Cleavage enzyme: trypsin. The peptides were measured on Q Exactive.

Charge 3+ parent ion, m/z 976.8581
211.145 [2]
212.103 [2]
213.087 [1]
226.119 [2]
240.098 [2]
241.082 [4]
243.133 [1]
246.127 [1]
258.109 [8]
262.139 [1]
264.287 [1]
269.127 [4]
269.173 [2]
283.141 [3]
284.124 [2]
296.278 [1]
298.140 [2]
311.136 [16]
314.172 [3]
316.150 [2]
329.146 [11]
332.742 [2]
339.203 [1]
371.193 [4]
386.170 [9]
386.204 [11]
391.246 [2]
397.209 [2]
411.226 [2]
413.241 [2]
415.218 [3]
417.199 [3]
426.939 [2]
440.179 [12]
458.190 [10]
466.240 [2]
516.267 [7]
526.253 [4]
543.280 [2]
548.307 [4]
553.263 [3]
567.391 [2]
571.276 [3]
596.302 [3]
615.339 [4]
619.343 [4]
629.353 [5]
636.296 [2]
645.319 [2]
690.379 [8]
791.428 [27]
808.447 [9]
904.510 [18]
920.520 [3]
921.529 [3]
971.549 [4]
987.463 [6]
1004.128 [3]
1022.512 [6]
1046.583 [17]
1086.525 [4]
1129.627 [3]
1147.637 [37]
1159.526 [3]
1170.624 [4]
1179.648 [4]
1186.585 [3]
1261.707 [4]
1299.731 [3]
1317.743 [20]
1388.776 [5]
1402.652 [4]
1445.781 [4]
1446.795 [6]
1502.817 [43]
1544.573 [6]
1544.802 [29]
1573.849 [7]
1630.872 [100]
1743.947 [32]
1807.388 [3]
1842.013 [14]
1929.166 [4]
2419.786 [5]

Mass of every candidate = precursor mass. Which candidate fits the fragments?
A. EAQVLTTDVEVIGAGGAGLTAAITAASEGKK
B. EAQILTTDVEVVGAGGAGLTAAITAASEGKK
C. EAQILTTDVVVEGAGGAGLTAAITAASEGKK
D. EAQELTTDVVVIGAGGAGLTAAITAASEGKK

Selected: D, EAQELTTDVVVIGAGGAGLTAAITAASEGKK. The b and y ions that match come to 16 for A, 14 for B, 14 for C and 21 for D.

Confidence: strong
Lower-ranked matches: EQAELTTDVVVIGAGGAGLTAAITAASEGKK, very weak
Annotation under the best match: 240.10 -> internal-QE-H2O, 243.13 -> internal-EL, 258.11 -> internal-QE, 298.14 -> internal-TDV-H2O, 311.14 -> b3-H2O, 314.17 -> internal-DVV, 316.15 -> internal-TDV, 329.15 -> b3, 371.19 -> internal-QEL, 413.24 -> internal-DVVV, 415.22 -> internal-TDVV, 417.20 -> internal-TTDV, 440.18 -> b4-H2O, 458.19 -> b4, 543.28 -> a5, 548.31 -> y5, 553.26 -> b5-H2O, 571.28 -> b5, 619.34 -> y6, 690.38 -> y7, 791.43 -> y8, 904.51 -> y9, 971.55 -> y22++, 987.46 -> b9, 1046.58 -> y11, 1086.53 -> b10, 1129.63 -> y12-H2O, 1147.64 -> y12, 1170.62 -> y26-H2O++, 1179.65 -> y26++, 1299.73 -> y14-H2O, 1317.74 -> y14, 1388.78 -> y15, 1445.78 -> y16, 1446.80 -> y16 isotope, 1502.82 -> y17, 1573.85 -> y18, 1630.87 -> y19, 1743.95 -> y20